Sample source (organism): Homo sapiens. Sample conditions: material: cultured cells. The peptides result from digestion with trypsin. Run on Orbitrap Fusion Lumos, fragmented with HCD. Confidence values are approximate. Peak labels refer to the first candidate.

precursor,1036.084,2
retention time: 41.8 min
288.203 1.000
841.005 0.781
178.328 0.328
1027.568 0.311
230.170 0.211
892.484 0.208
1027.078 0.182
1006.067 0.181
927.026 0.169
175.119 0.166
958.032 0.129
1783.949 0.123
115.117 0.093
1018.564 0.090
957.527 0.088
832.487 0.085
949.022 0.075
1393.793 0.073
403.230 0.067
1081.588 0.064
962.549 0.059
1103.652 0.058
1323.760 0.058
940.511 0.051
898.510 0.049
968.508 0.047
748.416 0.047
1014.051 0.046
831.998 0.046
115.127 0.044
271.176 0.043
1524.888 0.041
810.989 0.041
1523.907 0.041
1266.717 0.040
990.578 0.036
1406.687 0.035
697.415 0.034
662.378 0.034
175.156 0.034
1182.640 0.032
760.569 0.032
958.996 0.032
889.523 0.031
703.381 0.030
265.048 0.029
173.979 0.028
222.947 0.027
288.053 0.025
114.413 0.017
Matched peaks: 175.119 y1; 230.170 tag ion; 271.176 y2-NH3; 288.203 y2; 403.230 y3; 662.378 y9++; 703.381 int. TK(tmt)ED; 748.416 b5; 831.998 y10-H2O++; 832.487 y10-NH3++; 841.005 y10++; 889.523 y5; 892.484 b12++; 898.510 y11++; 927.026 y12++; 940.511 b13-NH3++; 949.022 b13++; 962.549 y13++; 968.508 b7; 990.578 y6; 1027.078 p-H2O++; 1027.568 p-NH3++; 1081.588 b8; 1103.652 y7; 1182.640 b9; 1266.717 y8; 1323.760 y9; 1783.949 b12
Sequence: FAGDK(tmt)GYLTK(tmt)EDLR
Probability correct: 0.99
Mods: a TMT 6/10/11-plex tag on K5 and a TMT 6/10/11-plex tag on K10
Bonds covered: 12 of 13
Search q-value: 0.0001
Protein: Protein S100-A10 (S100A10, P60903)
Location: 19-32
Precursor neutral mass: 2070.153 Da